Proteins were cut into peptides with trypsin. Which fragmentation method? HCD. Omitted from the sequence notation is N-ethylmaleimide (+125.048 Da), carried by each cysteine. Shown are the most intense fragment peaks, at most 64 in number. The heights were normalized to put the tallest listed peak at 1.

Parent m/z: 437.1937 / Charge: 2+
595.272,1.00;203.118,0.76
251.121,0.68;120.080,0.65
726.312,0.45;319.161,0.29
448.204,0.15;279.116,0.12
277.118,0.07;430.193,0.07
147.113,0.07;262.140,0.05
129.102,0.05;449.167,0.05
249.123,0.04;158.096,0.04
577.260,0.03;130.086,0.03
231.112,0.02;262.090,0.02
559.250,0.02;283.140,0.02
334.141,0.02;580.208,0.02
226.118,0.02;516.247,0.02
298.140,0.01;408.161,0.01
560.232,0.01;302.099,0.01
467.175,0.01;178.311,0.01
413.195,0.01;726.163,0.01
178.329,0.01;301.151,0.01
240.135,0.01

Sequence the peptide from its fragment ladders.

Given a precursor m/z of 437.1937 and a charge of 2+, the neutral mass equals 872.373 Da.

y-ion ladder, read starting at the C-terminus, from H2O plus a proton (19.018):
y1 147.113: +128.095 = K
y2 262.140: +115.027 = D
y3 319.161: +57.021 = G
y4 448.204: +129.043 = E
y5 595.272: +147.068 = F
y6 726.312: +131.040 = M
From the last y ion to the intact peptide (MH+): 147.07 = F

The spectrum is assigned to FMFEGDK, calculated mass 872.374 Da.

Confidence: firm
Ions assigned: 120.080 = immonium F, 129.102 = y1-H2O, 130.086 = y1-NH3, 147.113 = y1, 249.123 = int(FE-CO), 251.121 = a2, 262.140 = y2, 277.118 = int(FE), 279.116 = b2, 298.140 = y5++, 301.151 = y3-H2O, 302.099 = int(EGD), 319.161 = y3, 334.141 = int(FEG), 408.161 = int(MFE), 430.193 = y4-H2O, 448.204 = y4, 449.167 = int(FEGD), 577.260 = y5-H2O, 595.272 = y5, 726.312 = y6